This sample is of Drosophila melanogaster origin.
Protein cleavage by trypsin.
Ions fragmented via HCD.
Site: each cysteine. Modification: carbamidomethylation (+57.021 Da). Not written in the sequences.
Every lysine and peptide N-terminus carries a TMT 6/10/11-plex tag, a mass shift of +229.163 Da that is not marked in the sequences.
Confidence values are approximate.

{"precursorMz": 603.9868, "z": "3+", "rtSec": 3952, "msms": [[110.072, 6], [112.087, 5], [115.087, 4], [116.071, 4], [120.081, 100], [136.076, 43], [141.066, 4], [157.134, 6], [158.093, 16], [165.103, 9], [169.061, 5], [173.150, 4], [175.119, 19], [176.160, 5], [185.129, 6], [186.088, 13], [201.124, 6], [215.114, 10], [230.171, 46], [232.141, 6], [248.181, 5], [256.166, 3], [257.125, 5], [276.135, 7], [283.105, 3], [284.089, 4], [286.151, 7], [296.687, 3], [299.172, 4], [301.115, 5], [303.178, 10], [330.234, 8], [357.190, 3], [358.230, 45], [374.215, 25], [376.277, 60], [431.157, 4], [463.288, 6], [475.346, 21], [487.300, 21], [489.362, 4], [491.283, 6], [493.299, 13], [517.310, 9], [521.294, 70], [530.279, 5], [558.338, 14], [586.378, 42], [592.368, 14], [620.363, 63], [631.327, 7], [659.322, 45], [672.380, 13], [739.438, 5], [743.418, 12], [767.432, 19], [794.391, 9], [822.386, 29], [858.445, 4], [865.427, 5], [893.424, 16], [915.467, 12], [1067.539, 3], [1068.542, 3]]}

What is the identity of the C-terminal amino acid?
It is arginine (R).

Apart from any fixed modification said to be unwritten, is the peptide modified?
None.

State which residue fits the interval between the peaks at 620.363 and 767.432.
The match is phenylalanine (F): gap 147.069, residue mass 147.068.

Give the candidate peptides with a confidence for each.
QYVFQGDANALAAGR (prob. 99%)

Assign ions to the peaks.
175.119 y1, 232.141 y2, 303.178 y3, 374.215 y4, 487.300 y5, 558.338 y6, 672.380 y7, 743.418 y8, 858.445 y9, 915.467 y10, 358.230 b1, 521.294 b2, 620.363 b3, 767.432 b4, 1067.539 b7, 158.093 y1-NH3, 215.114 y2-NH3, 286.151 y3-NH3, 357.190 y4-NH3, 330.234 a1, 493.299 a2, 592.368 a3, 739.438 a4, 157.134 internal AL-CO, 185.129 internal AL, 186.088 internal QG, 256.166 internal ALA, 257.125 internal ANA, 276.135 internal FQ, 299.172 internal NAL, 301.115 internal QGD, 112.087 immonium R-NH3, 120.081 immonium F, 136.076 immonium Y, 230.171 cleaved tag, 1068.542 b7 M+1